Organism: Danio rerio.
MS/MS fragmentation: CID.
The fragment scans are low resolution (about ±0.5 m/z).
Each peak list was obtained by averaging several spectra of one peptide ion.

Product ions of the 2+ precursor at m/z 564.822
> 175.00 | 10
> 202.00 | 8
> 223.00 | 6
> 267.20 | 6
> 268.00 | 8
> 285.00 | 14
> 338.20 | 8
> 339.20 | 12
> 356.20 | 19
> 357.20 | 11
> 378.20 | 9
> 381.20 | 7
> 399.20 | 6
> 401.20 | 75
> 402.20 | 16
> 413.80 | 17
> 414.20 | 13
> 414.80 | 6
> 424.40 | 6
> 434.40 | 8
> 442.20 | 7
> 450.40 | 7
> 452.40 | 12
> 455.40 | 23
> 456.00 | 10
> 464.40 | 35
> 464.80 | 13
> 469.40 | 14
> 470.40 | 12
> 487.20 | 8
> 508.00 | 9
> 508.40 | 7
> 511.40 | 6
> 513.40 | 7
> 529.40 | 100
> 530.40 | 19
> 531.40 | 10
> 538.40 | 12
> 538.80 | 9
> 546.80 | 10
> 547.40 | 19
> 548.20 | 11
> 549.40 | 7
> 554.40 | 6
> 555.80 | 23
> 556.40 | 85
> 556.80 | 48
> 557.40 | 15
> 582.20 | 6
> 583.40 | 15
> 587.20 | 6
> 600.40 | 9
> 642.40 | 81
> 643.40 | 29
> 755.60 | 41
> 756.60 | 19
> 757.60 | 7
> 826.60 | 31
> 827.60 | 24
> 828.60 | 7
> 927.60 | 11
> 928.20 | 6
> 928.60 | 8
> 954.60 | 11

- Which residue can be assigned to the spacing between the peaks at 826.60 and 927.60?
  gap=101.00; residue=threonine (T); residue mass=101.05

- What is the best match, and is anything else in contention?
  NSTALLKPER
Conf.: 99%

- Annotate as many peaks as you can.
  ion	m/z
y1	175.00
b2	202.00
b4-H2O	356.20
y3	401.20
y3 M+1	402.20
y8^2	464.40
b5-H2O	469.40
b5	487.20
y9^2	508.00
y4-H2O	511.40
y4	529.40
y4 M+1	530.40
precursor-H2O^2	555.80
precursor-NH3^2	556.80
b6-NH3	583.40
b6	600.40
y5	642.40
y5 M+1	643.40
y6	755.60
y6 M+1	756.60
y7	826.60
y8	927.60
b9	954.60

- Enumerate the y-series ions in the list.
  y1, y3, y4, y5, y6, y7, y8 and y9.

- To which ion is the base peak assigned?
  Peak m/z 529.40 -> y4: the last 4 residues (KPER), charge 1+.

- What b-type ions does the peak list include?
  b2, b5, b6 and b9.

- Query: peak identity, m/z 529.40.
  Identity of m/z 529.40: y4 - the last 4 residues (KPER), charge 1+.